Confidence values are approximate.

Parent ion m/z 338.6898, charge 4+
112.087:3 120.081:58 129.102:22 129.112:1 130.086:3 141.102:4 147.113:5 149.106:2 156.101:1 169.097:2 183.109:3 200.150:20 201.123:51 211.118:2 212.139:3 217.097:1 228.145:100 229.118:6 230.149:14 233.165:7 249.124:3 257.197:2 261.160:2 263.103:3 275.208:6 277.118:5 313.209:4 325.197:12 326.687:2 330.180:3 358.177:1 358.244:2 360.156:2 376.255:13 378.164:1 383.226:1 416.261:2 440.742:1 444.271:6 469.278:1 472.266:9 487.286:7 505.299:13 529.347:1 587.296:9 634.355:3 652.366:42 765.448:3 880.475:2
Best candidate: RAPFDLFETKK, confident
Modifications: none | Molecular formula: C63H98N16O17 | Precursor error: +0.4 ppm | Backbone bonds with an ion: 9 of 10 | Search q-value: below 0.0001
Marked peaks: 112.087 -> R-NH3 immonium; 120.081 -> F immonium; 129.102 -> y1-H2O; 129.112 -> a1; 130.086 -> y1-NH3; 141.102 -> internal AP-CO; 147.113 -> y1; 169.097 -> internal AP; 200.150 -> a2; 201.123 -> internal DL-CO; 211.118 -> b2-NH3; 212.139 -> internal TK-H2O; 228.145 -> b2; 229.118 -> internal DL; 230.149 -> internal TK; 233.165 -> internal LF-CO; 249.124 -> internal FE-CO; 257.197 -> y2-H2O; 261.160 -> internal LF; 263.103 -> internal FD; 275.208 -> y2; 277.118 -> internal FE; 325.197 -> b3; 326.687 -> y5++; 358.244 -> y3-H2O; 360.156 -> internal PFD; 376.255 -> y3; 378.164 -> internal FET; 383.226 -> y6++; 440.742 -> y7++; 444.271 -> a4; 472.266 -> b4; 487.286 -> y4-H2O; 505.299 -> y4; 587.296 -> b5; 634.355 -> y5-H2O; 652.366 -> y5; 765.448 -> y6; 880.475 -> y7

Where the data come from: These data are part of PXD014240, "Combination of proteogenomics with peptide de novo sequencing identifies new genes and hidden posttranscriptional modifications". Biological source: Sordaria macrospora. Conditions of this sample: strain: R19027 (wild type); genotype: wild type; genome: PRJNA391581; material: mycelium; time: 7 days; medium: BMM liquid medium; method: trypsin digestion, pH 8. Proteolysis was carried out with trypsin.